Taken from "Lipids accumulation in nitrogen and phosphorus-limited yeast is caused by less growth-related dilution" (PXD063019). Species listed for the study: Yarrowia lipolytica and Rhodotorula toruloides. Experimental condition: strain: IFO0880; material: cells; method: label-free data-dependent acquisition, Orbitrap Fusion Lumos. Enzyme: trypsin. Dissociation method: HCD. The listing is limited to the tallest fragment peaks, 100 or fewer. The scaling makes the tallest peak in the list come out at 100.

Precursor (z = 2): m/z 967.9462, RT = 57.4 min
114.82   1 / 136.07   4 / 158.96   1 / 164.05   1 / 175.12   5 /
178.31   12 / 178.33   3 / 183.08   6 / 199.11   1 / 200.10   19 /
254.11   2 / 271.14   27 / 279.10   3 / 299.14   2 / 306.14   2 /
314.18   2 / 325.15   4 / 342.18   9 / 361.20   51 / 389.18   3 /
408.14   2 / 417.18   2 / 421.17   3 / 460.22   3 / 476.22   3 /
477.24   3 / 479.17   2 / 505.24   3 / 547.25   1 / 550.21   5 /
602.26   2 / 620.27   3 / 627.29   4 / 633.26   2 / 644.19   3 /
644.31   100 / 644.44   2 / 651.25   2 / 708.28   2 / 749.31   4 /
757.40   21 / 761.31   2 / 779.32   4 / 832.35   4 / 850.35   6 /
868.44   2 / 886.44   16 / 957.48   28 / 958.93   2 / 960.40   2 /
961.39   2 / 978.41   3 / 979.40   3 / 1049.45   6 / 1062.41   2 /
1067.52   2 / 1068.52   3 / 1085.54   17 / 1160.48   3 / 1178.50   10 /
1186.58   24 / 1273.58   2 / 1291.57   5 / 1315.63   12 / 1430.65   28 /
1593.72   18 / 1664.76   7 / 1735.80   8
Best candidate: AQAAYDETQAEIPADWR (99%)
Mods: none; Formula: C84H123N23O30; Calculated mass: 1933.8806 Da; Explained intensity: 89%; Backbone bonds with an ion: 14 of 16; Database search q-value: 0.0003; Neutral mass: 1933.878 Da; Stretches of unproven order: A1-Q2, P13-A14
Identified fragments: imm(Y) (136.07), y1+ (175.12), b2-NH3+ (183.08), b2+ (200.10), b3-NH3+ (254.11), b3+ (271.14), int. YD (279.10), int. AAY (306.14), b4-NH3+ (325.15), b4+ (342.18), y2+ (361.20), int. YDE (408.14), int. AAYD (421.17), y3+ (476.22), a5+ (477.24), b5+ (505.24), b6-H2O+ (602.26), b6+ (620.27), y5-NH3+ (627.29), y5+ (644.31), b7+ (749.31), y6+ (757.40), b8-H2O+ (832.35), b8+ (850.35), y7-H2O+ (868.44), y7+ (886.44), y8+ (957.48), b9-H2O+ (960.40), b9-NH3+ (961.39), b9+ (978.41), b10+ (1049.45), y9-H2O+ (1067.52), y9-NH3+ (1068.52), y9+ (1085.54), b11-H2O+ (1160.48), b11+ (1178.50), y10+ (1186.58), b12-H2O+ (1273.58), b12+ (1291.57), y11+ (1315.63), y12+ (1430.65), y13+ (1593.72), y14+ (1664.76), y15+ (1735.80)